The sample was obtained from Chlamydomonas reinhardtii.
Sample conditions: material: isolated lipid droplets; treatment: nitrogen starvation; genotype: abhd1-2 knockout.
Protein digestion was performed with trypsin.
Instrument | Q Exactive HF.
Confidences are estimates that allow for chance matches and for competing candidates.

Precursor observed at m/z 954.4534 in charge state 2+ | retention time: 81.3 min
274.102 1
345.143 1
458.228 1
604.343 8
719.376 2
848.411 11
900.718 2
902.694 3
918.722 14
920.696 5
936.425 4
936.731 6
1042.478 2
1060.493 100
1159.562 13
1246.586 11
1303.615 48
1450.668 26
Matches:
1. LASDAFGSVPDEDAATSVR [very likely]
Monoisotopic mass: 1906.8908 Da
Protein match: mitochondrial processing peptidase (CHLRE_12g523850v5, A8J5P7)
Precursor neutral mass: 1906.892 Da
Order taken from the database: L1-A5, P10-D11, A14-R19
Matched peaks:
- y(6), 604.343
- y(7) +D, 719.376
- y(11), 1159.562
- y(12) +S, 1246.586
- y(13) +G, 1303.615
- y(14) +F, 1450.668
- b(5), 458.228
- b(9), 848.411
- b(11) +PD, 1060.493
- b(11)-H2O, 1042.478
- internal-ASD, 274.102
- internal-ASDA, 345.143